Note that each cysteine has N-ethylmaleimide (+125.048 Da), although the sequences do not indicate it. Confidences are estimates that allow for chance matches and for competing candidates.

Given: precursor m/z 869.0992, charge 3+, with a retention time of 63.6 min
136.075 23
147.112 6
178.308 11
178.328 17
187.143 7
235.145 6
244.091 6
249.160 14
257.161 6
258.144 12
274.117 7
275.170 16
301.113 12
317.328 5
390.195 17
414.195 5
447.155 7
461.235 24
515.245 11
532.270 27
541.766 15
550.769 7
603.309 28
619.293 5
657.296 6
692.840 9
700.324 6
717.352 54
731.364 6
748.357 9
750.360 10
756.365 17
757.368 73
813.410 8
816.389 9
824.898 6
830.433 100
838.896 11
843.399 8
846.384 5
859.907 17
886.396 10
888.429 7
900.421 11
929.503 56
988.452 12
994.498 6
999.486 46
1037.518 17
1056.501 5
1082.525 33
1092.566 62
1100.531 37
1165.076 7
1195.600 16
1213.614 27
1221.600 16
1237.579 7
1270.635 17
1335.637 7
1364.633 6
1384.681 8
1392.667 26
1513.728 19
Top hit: IYGADHVSGVTIGNEYVLNAAADQK
Certainty: 0.99
Mods: none
Elemental formula: C114H177N31O39
Calculated monoisotopic mass: 2604.2820 Da
Matched intensity: 86%
Residues the ladder does not order: I1-Y2, G3-H6
Peak labels: 830.433 y8+, 757.368 b15++, 1092.566 y10+, 929.503 y9+, 717.352 y7+, 999.486 b10+, 1100.531 b11+, 1082.525 b11-H2O+, 603.309 y6+, 532.270 y5+, 1213.614 b12+, 1392.667 y13+, 461.235 y4+, 136.075 immonium Y, 1513.728 b15+, 756.365 b7+, 1037.518 b20++, 1270.635 b13+, 390.195 y3+, 1221.600 y11+, 275.170 y2+, 1195.600 b12-H2O+, 541.766 b11-H2O++, 249.160 a2+, 258.144 y2-NH3+, 301.113 internal GNE, 515.245 y5-NH3+, 838.896 b16++, 900.421 b9+, 748.357 b15-H2O++, 692.840 b14++, 1384.681 b14+, 813.410 y8-NH3+, 843.399 b8+, 1335.637 y12+, 1165.076 y23++, 888.429 b17++, 550.769 b11++, 1237.579 y24-H2O++, 147.112 y1+, 257.161 y2-H2O+, 244.091 internal NE, 700.324 y7-NH3+, 657.296 b6+, 414.195 internal IGNE

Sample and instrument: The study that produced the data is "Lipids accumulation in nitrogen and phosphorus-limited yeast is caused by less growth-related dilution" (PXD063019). Organisms in this study: Yarrowia lipolytica and Rhodotorula toruloides. Experimental condition: strain: IFO0880; material: cells; method: label-free data-dependent acquisition, Orbitrap Fusion Lumos. Cleaved with trypsin. The technique used to fragment the peptides was HCD.